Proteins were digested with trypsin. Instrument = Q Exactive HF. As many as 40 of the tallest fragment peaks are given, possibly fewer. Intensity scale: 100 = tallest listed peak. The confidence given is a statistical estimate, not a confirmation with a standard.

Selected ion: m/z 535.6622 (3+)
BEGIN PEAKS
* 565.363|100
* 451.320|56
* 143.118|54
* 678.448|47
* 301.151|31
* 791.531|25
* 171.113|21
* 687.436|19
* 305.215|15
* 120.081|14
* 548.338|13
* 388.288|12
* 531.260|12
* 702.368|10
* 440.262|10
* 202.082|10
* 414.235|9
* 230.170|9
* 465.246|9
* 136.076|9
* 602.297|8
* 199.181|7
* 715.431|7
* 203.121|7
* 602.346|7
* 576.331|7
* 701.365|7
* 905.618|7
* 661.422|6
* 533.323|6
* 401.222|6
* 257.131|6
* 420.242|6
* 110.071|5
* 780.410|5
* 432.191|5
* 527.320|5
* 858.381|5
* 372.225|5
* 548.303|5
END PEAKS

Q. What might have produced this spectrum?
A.
#1 AVMVSNVLLINK[TMTpro] (prob. 99%)

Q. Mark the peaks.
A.
143.118 a2
171.113 b2
202.082 internal-SN
301.151 internal-VSN
305.215 cleaved tag
401.222 b4
414.235 internal-SNVL
432.191 internal-MVSN
451.320 y1
548.338 y2-17
565.363 y2
602.297 b6
661.422 y3-17
678.448 y3
701.365 b7
791.531 y4